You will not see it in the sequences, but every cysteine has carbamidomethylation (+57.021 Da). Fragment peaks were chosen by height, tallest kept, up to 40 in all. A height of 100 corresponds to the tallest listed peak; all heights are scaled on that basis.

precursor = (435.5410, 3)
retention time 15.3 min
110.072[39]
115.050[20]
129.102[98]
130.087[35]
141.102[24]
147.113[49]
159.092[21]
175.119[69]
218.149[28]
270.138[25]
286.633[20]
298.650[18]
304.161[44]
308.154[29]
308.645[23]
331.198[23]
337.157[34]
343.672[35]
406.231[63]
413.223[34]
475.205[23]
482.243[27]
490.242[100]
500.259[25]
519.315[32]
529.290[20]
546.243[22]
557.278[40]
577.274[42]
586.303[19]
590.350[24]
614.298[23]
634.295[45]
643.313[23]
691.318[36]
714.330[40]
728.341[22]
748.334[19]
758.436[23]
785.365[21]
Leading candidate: RQAGSGGGGSWER (0.99)
Molecular formula: C52H81N21O19 | Calculated monoisotopic mass: 1303.6018 Da | Stretches of unproven order: R1-A3
Matched peaks: int. GG 115.050, imm. W 159.092, y1+ 175.119, b6-H2O++ 270.138, b7-H2O++ 298.650, y2+ 304.161, y5-H2O++ 308.645, y6-H2O++ 337.157, b4+ 413.223, y10++ 475.205, b5-H2O+ 482.243, y3+ 490.242, b5+ 500.259, b6+ 557.278, y4+ 577.274, a7+ 586.303, b7+ 614.298, y5+ 634.295, y6+ 691.318, b9+ 728.341, y7+ 748.334

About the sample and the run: Acquired with HCD fragmentation. Origin: chemical peptide synthesis.